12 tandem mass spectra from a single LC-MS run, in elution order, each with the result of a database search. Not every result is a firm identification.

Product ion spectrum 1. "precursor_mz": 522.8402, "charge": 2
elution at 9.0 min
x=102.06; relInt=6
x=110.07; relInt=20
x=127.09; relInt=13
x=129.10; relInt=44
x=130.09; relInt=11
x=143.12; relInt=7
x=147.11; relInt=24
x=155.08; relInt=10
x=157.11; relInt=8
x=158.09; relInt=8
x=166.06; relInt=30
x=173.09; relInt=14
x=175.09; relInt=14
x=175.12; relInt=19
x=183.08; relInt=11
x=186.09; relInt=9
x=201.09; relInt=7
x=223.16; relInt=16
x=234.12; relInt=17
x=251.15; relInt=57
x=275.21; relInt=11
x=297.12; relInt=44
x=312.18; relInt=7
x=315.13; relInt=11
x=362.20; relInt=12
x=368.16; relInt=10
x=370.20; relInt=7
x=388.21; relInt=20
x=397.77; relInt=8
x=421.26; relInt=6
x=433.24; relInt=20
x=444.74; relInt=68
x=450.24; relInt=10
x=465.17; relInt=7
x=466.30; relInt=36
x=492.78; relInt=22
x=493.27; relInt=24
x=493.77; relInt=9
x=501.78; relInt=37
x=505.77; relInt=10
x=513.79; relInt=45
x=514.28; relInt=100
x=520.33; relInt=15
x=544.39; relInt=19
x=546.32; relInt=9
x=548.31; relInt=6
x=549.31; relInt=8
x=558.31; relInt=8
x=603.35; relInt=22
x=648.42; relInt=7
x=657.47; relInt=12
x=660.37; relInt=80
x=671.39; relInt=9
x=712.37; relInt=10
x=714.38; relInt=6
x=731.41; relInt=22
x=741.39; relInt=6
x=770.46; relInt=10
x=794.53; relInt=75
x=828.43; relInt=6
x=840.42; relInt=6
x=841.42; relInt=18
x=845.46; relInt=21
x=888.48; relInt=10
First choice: IHHIGIVKK
How sure: 0.99
Chemical formula: C49H85N15O10 | Backbone bonds with an ion: 8 of 8
Matched peaks: imm H = 110.07, y1-H2O = 129.10, y1-NH3 = 130.09, y1 = 147.11, a2 = 223.16, b2 = 251.15, y2 = 275.21, b3-H2O = 370.20, b3 = 388.21, y7(2+) = 397.77, int HIGI = 421.26, y8(2+) = 466.30, y5 = 544.39, b5 = 558.31, y6 = 657.47, b6 = 671.39, b7 = 770.46, y7 = 794.53

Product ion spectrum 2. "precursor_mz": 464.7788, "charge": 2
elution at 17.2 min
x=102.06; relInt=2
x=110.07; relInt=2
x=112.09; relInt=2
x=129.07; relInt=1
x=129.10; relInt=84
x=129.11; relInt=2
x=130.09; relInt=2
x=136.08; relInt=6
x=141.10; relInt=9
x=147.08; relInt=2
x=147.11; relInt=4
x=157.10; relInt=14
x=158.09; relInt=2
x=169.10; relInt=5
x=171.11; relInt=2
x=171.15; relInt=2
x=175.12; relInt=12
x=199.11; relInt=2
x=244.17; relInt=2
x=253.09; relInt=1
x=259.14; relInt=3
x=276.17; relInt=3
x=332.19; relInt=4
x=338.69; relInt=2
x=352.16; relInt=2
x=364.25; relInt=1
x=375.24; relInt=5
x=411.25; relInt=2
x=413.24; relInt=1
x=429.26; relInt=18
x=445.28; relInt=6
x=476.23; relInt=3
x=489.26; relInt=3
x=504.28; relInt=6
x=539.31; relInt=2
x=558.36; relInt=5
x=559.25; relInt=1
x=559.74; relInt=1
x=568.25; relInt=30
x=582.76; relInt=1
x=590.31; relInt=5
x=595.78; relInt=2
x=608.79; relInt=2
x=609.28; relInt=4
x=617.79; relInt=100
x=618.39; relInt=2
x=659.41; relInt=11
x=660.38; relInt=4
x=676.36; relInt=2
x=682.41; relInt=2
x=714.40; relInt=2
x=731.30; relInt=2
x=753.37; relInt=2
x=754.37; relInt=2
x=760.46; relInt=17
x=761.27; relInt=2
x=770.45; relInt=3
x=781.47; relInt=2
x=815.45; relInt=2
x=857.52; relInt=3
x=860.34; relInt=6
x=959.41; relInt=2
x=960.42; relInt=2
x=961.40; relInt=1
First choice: APTTLLGQK
How sure: 0.99
Chemical formula: C41H73N11O13 | Backbone bonds with an ion: 7 of 8
Matched peaks: y1-H2O = 129.10, y1-NH3 = 130.09, a2 = 141.10, y1 = 147.11, b2 = 169.10, y3 = 332.19, y8(2+) = 429.26, y4 = 445.28, y5 = 558.36, y6 = 659.41, y7 = 760.46, y8 = 857.52

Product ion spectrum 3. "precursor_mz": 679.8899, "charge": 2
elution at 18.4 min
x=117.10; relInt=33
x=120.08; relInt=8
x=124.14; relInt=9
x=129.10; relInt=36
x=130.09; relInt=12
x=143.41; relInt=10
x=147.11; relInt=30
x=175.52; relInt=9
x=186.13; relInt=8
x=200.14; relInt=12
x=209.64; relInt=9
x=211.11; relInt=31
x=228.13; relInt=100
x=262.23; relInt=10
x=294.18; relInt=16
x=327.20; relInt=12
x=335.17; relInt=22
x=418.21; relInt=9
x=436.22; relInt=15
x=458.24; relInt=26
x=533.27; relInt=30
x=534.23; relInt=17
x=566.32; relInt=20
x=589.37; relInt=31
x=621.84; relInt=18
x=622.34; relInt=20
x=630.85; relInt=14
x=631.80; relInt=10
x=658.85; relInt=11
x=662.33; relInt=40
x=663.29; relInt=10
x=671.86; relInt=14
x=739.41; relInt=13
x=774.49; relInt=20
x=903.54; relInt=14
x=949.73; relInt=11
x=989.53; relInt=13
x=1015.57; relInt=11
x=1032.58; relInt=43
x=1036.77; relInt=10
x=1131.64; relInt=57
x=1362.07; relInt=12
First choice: VQVEEGKPVVFK
How sure: 0.99
Chemical formula: C63H103N15O18 | Backbone bonds with an ion: 7 of 11
Matched peaks: imm F = 120.08, y1-H2O = 129.10, y1-NH3 = 130.09, y1 = 147.11, a2 = 200.14, b2-NH3 = 211.11, b2 = 228.13, y2 = 294.18, b3 = 327.20, y10(2+) = 566.32, y5 = 589.37, y11-NH3(2+) = 621.84, y11-NH3(2+) M+1 = 622.34, y7 = 774.49, y8 = 903.54, y9 = 1032.58, y10 = 1131.64

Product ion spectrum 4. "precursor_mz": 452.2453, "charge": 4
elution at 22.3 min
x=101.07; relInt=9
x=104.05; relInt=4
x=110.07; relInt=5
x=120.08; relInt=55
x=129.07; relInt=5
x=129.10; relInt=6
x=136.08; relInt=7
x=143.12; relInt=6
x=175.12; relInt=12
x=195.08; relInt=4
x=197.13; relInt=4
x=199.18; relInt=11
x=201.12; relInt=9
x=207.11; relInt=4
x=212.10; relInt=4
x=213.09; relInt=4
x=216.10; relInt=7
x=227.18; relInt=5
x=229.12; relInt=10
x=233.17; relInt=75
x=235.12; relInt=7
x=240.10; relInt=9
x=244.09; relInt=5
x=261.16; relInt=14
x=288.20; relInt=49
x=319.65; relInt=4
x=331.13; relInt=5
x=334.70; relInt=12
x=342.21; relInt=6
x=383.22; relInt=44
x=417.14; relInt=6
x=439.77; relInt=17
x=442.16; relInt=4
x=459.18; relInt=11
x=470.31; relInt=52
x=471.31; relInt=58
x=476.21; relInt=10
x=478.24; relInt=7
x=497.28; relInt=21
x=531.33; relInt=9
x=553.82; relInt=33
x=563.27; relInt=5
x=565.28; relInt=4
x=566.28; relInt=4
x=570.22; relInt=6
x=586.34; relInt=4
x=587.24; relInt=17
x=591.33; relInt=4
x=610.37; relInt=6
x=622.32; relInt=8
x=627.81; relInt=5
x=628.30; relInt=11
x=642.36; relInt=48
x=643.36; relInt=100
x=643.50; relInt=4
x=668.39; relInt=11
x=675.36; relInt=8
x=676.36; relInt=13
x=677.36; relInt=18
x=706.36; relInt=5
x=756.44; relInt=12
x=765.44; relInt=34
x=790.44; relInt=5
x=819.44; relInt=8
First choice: TNDQQILDLPHKDLR
How sure: 0.99
Chemical formula: C77H128N24O26 | Backbone bonds with an ion: 12 of 14
Matched peaks: imm Q = 101.07, imm H = 110.07, y1 = 175.12, b2 = 216.10, y2 = 288.20, b3 = 331.13, y5(2+) = 334.70, int ILD = 342.21, y6(2+) = 383.22, y7(2+) = 439.77, b4-NH3 = 442.16, b4 = 459.18, int PHKD = 478.24, y8(2+) = 497.28, y4 = 531.33, y9(2+) = 553.82, b5-NH3 = 570.22, b5 = 587.24, int PHKDL = 591.33, y10(2+) = 610.37, y5 = 668.39, y6 = 765.44

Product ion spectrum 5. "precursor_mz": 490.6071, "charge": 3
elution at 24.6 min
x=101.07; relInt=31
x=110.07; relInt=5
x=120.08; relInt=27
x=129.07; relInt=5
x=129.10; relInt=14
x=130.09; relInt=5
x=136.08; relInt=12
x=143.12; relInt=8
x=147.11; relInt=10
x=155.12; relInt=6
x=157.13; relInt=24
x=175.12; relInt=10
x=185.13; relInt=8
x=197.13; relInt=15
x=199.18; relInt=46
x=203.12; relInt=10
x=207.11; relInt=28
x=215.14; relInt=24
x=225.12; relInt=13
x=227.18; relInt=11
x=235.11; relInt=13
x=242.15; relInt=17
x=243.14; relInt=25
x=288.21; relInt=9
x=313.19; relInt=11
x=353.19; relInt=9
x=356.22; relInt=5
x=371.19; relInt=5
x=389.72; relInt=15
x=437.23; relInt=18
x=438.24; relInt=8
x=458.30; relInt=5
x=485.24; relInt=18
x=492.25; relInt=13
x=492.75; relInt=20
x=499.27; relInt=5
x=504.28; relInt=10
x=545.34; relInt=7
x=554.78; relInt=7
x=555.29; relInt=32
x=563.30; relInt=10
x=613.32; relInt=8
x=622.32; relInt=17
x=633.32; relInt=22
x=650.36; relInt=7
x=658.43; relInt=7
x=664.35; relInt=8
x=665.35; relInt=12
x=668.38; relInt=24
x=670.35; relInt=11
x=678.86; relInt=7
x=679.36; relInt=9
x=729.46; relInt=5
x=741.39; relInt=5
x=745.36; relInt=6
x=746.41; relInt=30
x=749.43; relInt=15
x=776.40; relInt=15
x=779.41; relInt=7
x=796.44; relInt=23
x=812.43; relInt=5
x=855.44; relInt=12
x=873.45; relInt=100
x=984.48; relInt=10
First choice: LLEIQPPKDW(ox)SK
How sure: 0.65
Other possibilities: LLEIQPP(ox)KDWSK [0.10]; something else [0.25]
Matched peaks under the best match: imm Q = 101.07, y1-H2O = 129.10, y1-NH3 = 130.09, y1 = 147.11, a2 = 199.18, b2 = 227.18, int EIQ-H2O = 353.19, b3 = 356.22, int EIQ = 371.19, y7(2+) = 437.23, int PPKD = 438.24, y8-H2O(2+) = 492.25, y8-NH3(2+) = 492.75, y10-H2O(2+) = 613.32, y10(2+) = 622.32, y11-NH3(2+) = 670.35, y11(2+) = 678.86, y11(2+) M+1 = 679.36, y6 = 776.40, y7-H2O = 855.44, y7 = 873.45, y8-NH3 = 984.48

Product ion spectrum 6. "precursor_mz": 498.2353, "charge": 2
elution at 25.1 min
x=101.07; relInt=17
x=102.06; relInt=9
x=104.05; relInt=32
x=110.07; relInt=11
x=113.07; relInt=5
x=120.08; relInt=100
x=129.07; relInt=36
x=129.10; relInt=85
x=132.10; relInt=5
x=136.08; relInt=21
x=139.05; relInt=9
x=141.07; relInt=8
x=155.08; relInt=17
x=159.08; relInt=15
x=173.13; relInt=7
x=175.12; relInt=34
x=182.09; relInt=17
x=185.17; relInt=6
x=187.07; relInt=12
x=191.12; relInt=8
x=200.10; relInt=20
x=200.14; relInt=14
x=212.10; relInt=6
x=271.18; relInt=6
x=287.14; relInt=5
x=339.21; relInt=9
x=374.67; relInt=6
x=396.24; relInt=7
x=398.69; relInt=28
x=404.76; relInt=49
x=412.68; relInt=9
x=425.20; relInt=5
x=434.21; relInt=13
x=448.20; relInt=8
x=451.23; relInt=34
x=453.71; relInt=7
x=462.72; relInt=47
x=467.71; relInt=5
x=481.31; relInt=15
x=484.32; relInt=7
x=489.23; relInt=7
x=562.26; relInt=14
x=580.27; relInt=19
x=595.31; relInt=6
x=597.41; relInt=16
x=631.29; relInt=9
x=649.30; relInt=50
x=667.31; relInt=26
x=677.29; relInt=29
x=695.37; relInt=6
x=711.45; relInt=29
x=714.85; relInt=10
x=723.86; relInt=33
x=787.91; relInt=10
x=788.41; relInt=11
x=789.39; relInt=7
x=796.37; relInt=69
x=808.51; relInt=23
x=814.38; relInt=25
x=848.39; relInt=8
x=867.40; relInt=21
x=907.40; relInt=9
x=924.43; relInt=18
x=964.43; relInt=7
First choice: none found

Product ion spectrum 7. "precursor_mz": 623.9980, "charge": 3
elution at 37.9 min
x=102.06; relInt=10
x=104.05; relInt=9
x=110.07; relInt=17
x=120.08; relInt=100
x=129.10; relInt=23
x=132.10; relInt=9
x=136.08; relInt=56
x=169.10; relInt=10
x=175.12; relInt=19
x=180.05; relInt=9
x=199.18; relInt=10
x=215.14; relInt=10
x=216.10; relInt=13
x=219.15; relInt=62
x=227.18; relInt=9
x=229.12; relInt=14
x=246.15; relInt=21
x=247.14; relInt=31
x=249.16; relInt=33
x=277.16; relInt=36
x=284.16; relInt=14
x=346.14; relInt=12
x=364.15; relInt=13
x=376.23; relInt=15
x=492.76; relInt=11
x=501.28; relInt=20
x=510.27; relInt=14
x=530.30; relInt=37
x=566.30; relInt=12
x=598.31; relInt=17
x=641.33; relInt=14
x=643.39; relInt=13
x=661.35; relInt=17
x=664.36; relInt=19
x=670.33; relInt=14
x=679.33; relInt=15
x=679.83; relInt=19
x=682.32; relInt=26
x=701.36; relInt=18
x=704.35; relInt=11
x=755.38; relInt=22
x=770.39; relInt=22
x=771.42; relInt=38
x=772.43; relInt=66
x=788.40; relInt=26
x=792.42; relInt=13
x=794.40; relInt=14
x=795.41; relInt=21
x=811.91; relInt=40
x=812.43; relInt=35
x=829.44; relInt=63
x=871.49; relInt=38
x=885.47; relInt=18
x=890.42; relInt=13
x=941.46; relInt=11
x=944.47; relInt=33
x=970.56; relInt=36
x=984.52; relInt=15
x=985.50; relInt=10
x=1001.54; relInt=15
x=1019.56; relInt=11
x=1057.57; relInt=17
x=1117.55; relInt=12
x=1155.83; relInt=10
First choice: VFLDLSHLDPAMVQQR with an M+1 precursor
How sure: 0.99
Chemical formula: C83H133N23O24S | Backbone bonds with an ion: 10 of 15
Matched peaks: imm M = 104.05, imm H = 110.07, imm F = 120.08, y1 = 175.12, a2 = 219.15, b2 = 247.14, y4 = 530.30, y11(2+) = 641.33, y5 = 661.35, b12(2+) = 670.33, y13(2+) = 755.38, b7-H2O = 794.40, b7-H2O M+1 = 795.41, y14(2+) = 811.91, b7 = 812.43, y7 = 829.44, y15(2+) = 885.47, y8 = 944.47

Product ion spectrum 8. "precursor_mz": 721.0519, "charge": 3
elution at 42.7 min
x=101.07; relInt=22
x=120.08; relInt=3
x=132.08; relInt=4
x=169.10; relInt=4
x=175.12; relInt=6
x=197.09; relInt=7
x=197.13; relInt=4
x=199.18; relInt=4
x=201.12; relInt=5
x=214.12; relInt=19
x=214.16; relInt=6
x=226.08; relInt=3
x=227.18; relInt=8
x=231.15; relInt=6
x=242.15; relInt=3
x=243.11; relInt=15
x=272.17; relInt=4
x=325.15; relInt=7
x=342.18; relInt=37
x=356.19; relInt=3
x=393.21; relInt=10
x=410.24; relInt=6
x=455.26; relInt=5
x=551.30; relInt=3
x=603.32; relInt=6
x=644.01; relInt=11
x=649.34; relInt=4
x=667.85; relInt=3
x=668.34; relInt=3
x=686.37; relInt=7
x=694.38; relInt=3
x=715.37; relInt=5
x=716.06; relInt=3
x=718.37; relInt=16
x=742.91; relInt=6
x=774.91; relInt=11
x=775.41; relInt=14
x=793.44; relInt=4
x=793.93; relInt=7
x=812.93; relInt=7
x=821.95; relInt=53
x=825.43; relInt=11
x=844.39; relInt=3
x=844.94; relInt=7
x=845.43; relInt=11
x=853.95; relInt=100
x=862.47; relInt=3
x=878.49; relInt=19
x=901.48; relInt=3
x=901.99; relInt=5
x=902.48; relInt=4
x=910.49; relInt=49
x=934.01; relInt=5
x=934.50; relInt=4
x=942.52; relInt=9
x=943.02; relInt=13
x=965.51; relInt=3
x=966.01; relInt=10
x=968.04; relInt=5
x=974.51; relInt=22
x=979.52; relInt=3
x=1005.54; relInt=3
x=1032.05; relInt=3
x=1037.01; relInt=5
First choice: unidentified

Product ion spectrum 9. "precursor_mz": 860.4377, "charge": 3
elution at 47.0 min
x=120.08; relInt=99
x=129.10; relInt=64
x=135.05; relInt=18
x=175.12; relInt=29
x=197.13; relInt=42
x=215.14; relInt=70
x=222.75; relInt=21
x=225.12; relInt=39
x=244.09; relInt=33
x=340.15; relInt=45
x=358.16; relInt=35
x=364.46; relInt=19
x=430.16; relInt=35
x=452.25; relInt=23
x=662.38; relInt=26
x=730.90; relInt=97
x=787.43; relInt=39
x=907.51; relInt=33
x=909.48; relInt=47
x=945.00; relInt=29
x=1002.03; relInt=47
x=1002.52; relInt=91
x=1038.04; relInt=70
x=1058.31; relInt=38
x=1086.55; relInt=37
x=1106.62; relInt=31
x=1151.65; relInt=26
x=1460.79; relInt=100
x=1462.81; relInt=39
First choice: ELDFADADQ(deam)IPAWAKEAVGVAYAK
How sure: 0.70
Other possibilities: ELDFADADQIPAWAKEAVGVAYAK with an M+1 precursor [0.20]
Matched peaks under the best match: imm F = 120.08, y1-H2O = 129.10, a2 = 215.14, b2-H2O = 225.12, b3-H2O = 340.15, b3 = 358.16, y4 = 452.25, y14(2+) = 730.90, y15(2+) = 787.43, y9 = 907.51, y17(2+) = 909.48, y18(2+) = 945.00, y19(2+) = 1002.52, y20(2+) = 1038.04, y11 = 1106.62, y14 = 1460.79

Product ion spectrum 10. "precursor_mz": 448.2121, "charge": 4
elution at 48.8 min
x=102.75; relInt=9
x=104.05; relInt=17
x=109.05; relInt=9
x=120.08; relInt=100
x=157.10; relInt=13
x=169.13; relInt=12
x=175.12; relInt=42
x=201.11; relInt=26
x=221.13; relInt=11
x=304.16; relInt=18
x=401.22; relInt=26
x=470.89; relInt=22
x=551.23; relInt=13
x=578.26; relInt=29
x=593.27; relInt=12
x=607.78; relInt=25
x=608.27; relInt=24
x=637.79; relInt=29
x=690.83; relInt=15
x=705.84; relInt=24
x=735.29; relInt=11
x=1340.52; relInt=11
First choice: FTMPVLEELGFSPER and a calcium ion in place of two protons (+37.947 Da), position not fixed by the fragments
How sure: 0.40
Other possibilities: something else [0.60]
Matched peaks: imm M = 104.05, imm F = 120.08, y1 = 175.12, y3(2+) = 201.11, a2 = 221.13, y2 = 304.16, y3 = 401.22, y9(2+) = 551.23, y10(2+) = 607.78, y12(2+) = 705.84

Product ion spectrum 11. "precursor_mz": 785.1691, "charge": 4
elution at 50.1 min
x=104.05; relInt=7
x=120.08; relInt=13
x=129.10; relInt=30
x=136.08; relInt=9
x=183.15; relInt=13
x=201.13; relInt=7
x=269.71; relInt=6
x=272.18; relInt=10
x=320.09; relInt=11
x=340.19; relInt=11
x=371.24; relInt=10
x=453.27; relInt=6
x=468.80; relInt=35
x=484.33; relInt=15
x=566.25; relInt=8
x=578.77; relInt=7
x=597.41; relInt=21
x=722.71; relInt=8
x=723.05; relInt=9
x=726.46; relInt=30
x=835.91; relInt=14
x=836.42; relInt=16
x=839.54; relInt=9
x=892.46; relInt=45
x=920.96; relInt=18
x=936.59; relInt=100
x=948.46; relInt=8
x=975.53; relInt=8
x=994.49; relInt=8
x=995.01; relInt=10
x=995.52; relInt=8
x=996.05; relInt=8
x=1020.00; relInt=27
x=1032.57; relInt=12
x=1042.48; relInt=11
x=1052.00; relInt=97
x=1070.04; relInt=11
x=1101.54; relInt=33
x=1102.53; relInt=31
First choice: GAERVDDD(me)AVLMREVLGM(ox)DVPLELIVPR
How sure: 0.10
Other possibilities: GAERVD(me)DDAVLMREVLGM(ox)DVPLELIVPR [0.10]; GAERVDD(me)DAVLMREVLGM(ox)DVPLELIVPR [0.10]; something else [0.70]
Matched peaks under the best match: imm M = 104.05, y2 = 272.18, int GM(ox)D = 320.09, int PLE = 340.19, y3 = 371.24, int PLEL = 453.27, y8(2+) = 468.80, y4 = 484.33, y5 = 597.41, y6 = 726.46, b15(2+) = 835.91, b15(2+) M+1 = 836.42, y7 = 839.54, b16(2+) = 892.46, b17(2+) = 920.96, y8 = 936.59, b18(2+) = 994.49, b10 = 1042.48, b19(2+) = 1052.00, b20(2+) = 1101.54

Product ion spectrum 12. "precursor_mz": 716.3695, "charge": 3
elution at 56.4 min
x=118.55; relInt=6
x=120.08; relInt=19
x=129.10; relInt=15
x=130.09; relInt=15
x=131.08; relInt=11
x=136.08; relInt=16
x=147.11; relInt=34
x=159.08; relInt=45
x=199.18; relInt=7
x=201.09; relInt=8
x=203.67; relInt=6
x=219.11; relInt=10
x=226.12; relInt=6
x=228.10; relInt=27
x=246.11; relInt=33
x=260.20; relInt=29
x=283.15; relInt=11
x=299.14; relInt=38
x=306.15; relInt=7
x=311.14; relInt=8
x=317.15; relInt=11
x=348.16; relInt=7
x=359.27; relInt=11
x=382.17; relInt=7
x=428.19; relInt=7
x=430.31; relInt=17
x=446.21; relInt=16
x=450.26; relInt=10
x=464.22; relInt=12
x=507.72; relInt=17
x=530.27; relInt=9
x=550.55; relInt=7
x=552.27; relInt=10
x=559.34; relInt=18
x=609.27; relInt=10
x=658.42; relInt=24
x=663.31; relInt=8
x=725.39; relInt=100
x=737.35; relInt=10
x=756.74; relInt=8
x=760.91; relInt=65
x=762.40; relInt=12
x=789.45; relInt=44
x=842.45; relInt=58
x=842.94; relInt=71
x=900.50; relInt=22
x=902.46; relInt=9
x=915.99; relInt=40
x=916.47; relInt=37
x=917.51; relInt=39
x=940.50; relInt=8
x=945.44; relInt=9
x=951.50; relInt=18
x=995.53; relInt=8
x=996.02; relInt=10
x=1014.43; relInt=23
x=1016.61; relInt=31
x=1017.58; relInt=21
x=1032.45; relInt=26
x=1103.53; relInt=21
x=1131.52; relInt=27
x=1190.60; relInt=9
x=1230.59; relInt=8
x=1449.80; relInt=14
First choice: no confident match

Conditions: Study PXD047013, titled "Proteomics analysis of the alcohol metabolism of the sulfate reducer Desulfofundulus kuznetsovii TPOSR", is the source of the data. The sample is from Desulfofundulus sp. TPOSR. The sample: strain: TPOSR (DSM 110707); genome: GCF_011393055.1; material: cells; treatment: lactate (20 mM) as electron donor; time: mid-exponential phase. Cleavage enzyme: trypsin. Recorded with HCD fragmentation (instrument: Orbitrap Exploris 480).